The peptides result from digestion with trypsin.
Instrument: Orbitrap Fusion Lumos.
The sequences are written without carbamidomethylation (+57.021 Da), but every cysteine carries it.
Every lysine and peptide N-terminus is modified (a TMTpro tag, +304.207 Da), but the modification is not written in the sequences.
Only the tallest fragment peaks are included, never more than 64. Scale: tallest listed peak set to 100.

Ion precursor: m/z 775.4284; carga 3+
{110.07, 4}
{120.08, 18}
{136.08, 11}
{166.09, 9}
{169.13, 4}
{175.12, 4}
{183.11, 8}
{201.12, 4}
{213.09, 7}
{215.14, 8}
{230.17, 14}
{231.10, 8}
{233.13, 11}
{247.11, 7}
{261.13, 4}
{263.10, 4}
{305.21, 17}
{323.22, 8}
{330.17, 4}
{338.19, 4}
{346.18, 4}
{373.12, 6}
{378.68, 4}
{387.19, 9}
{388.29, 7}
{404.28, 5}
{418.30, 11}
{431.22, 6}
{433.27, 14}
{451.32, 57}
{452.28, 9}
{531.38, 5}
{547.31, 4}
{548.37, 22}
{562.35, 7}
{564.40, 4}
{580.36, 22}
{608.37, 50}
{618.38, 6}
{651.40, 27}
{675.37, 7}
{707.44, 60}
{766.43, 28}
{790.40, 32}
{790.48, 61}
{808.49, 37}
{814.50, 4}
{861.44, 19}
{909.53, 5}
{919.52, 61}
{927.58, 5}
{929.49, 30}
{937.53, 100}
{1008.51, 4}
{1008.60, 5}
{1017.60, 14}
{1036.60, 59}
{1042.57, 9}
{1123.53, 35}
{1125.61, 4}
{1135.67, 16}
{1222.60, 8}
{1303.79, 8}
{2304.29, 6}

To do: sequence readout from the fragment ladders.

Since the precursor at m/z 775.4284 has charge 3+, its neutral mass is 2323.263 Da.

y ladder, starting at 19.018 for water plus a proton, read from the C-terminus:
y1 451.32: +432.30 = K(+304.21)
y2 580.36: +129.04 = E
y3 651.40: +71.04 = A
y4 766.43: +115.03 = D
y5 929.49: +163.06 = Y
y6 1042.57: +113.08 = L/I
The gap from the last y ion to the whole peptide (MH+) is 1281.70, which corresponds to an open gap

b series, read from the N-terminus, beginning at a proton (1.007):
b1 452.28: +451.27 = F with the terminal +304.21
b ion 608.37: +156.09 = a gap that may be R, or G + V (this step gives no order)
b ion 707.44: +99.07 = V
b ion 808.49: +101.05 = T
b ion 937.53: +129.04 = E
b ion 1036.60: +99.07 = V
b ion 1135.67: +99.07 = V

From b 1135.67, y 1042.57 and the neutral mass: 147.04 = M(+15.99)

These singly charged ions give only part of the sequence: F<gap 156.09>VTEVVM(+15.99)LYDAEK. L stands for leucine or isoleucine, which have the same mass.

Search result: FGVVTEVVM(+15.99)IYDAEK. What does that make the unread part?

Gap 156.09 -> GV (156.090)
Its calculated mass is 2323.263 Da, and the precursor gives 2323.263.

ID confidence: confident
Assignments: Imm-F = 120.08 | Imm-Y = 136.08 | internal VT-H2O = 183.11 | internal VT = 201.12 | internal TE-H2O = 213.09 | internal TE = 231.10 | internal M(+15.99)I-CO = 233.13 | internal VM(+15.99) = 247.11 | internal M(+15.99)I = 261.13 | intact tag = 305.21 | internal VTE = 330.17 | internal VVM(+15.99) = 346.18 | y1 = 451.32 | b1 = 452.28 | y2-H2O = 562.35 | y2 = 580.36 | b3 = 608.37 | y3 = 651.40 | b4 = 707.44 | y4 = 766.43 | b5-H2O = 790.48 | b5 = 808.49 | a6 = 909.53 | b6-H2O = 919.52 | y5 = 929.49 | b6 = 937.53 | a7 = 1008.60 | b7 = 1036.60 | y6 = 1042.57 | y7-CH4SO = 1125.61 | b8 = 1135.67